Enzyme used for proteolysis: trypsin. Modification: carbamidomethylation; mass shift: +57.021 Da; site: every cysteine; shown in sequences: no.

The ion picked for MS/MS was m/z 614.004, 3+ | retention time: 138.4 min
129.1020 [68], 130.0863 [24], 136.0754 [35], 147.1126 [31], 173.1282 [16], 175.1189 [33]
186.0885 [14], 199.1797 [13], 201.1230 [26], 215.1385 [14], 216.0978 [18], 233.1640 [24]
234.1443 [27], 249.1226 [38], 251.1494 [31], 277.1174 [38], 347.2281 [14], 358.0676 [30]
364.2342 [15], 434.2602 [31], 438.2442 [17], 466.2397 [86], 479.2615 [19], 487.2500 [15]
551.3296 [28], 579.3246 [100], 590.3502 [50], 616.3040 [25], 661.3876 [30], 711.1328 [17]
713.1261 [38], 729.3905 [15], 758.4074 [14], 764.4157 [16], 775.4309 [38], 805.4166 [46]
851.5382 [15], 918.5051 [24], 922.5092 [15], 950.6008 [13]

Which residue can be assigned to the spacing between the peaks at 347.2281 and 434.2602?
The separation is 87.0321, consistent with serine (S) at residue mass 87.0320.

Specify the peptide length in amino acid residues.
17 amino acid residues.

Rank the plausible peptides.
SQIHIPELFNAGVSLSK (confident)

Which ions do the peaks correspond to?
y1+ at 147.1126, y2+ at 234.1443, y3+ at 347.2281, y4+ at 434.2602, y6+ at 590.3502, y7+ at 661.3876, y8+ at 775.4309, b2+ at 216.0978, b4+ at 466.2397, b5+ at 579.3246, b7+ at 805.4166, b8+ at 918.5051, y1-H2O+ at 129.1020, y1-NH3+ at 130.0863, y8-NH3+ at 758.4074, a4+ at 438.2442, a5+ at 551.3296, internal SL-CO at 173.1282, internal NA at 186.0885, internal SL at 201.1230, internal IH at 251.1494, internal IHI at 364.2342

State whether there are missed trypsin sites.
No missed sites.

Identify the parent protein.
Dimethylargininase (A0A5K4F1Q9), residues 252 to 268.

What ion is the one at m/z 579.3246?
The m/z 579.3246 peak is b5+, meaning the first 5 residues (SQIHI), charge 1+.

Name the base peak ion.
At m/z 579.3246 the ion is b5+, which denotes the first 5 residues (SQIHI), charge 1+.